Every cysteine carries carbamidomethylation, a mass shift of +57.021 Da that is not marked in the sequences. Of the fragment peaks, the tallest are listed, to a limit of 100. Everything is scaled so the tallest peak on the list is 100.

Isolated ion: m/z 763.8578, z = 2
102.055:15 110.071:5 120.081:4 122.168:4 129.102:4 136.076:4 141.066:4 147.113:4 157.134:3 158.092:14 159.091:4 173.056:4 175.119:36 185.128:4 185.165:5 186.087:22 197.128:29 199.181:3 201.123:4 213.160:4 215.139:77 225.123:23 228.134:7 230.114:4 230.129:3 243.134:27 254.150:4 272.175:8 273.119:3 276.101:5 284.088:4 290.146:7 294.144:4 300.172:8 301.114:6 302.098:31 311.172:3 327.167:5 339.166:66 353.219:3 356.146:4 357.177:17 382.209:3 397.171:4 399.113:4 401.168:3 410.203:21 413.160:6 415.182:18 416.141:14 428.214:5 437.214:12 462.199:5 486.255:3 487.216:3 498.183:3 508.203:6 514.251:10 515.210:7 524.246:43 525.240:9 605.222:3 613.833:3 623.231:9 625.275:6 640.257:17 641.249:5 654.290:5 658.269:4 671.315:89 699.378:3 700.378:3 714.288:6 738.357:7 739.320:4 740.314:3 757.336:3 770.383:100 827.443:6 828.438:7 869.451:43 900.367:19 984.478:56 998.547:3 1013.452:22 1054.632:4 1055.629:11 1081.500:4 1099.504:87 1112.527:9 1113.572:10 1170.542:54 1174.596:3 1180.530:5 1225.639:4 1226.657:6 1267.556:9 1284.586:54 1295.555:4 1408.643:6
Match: ELNADDVVFSFDR (confidence 99%)
Modifications: none | Chemical formula: C67H99N17O24 | Theoretical neutral mass: 1525.7049 Da | Matched intensity: 72% | Measured neutral mass: 1525.701 Da | Order taken from the database: E1-L2
Fragment matches: y1 (175.119); y2 (290.146); y3 (437.214); y4 (524.246); y5 (671.315); y6 (770.383); y7 (869.451); y8 (984.478); y9 (1099.504); y10 (1170.542); y11 (1284.586); b2 (243.134); b3 (357.177); b4 (428.214); b6 (658.269); b7 (757.336); y1-NH3 (158.092); y2-NH3 (273.119); y5-NH3 (654.290); y9-H2O (1081.500); y11-NH3 (1267.556); b2-H2O (225.123); b3-H2O (339.166); b4-H2O (410.203); b6-H2O (640.257); b7-H2O (739.320); b7-NH3 (740.314); a1 (102.055); a2 (215.139); internal NA (186.087); internal LN (228.134); internal NAD (301.114); internal ADD (302.098); internal ADDV (401.168); internal NADD (416.141); imm. F (120.081)

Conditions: Peptides were produced with trypsin as the protease. Which instrument and fragmentation? Orbitrap Exploris 480 and HCD.